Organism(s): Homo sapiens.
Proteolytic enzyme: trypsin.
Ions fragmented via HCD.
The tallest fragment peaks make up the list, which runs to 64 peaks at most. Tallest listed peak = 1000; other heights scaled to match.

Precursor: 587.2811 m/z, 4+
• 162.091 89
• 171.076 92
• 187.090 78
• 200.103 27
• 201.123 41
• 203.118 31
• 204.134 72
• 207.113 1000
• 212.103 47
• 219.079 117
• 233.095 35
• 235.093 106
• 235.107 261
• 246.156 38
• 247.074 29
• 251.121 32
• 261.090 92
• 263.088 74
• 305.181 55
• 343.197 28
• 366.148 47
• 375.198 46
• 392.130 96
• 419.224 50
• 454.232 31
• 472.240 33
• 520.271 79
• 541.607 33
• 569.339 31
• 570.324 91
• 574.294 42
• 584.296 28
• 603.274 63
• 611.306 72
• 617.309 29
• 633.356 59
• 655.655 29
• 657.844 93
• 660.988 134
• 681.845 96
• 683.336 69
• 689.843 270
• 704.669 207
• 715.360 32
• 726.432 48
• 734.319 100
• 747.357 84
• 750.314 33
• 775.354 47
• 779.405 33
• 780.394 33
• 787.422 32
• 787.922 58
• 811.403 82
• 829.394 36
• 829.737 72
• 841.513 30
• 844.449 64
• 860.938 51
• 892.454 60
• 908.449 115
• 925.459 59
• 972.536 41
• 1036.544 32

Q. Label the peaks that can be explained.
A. 204.134 -> y2; 305.181 -> y3; 419.224 -> y4; 520.271 -> y5; 633.356 -> y6; 780.394 -> y7; 908.449 -> y9; 1036.544 -> y10; 584.296 -> y11++; 689.843 -> y13++; 747.357 -> y14++; 811.403 -> y15++; 860.938 -> y16++; 574.294 -> y16+++; 925.459 -> y17++; 617.309 -> y17+++; 660.988 -> y18+++; 704.669 -> y19+++; 235.107 -> b2; 366.148 -> b3; 844.449 -> y9-CH4SO; 657.844 -> y13-CH4SO++; 715.360 -> y14-CH4SO++; 779.405 -> y15-CH4SO++; 207.113 -> a2; 212.103 -> int. PN; 219.079 -> int. AM[Oxidation]; 233.095 -> int. ME-CO; 235.093 -> int. MM-CO; 261.090 -> int. ME; 263.088 -> int. MM; 343.197 -> int. VKD; 392.130 -> int. MME; 472.240 -> int. EVKD

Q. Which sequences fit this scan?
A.
1. SFMMEVKDPNMKGAM[Oxidation]LTNTGK - 0.98

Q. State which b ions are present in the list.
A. b2 and b3.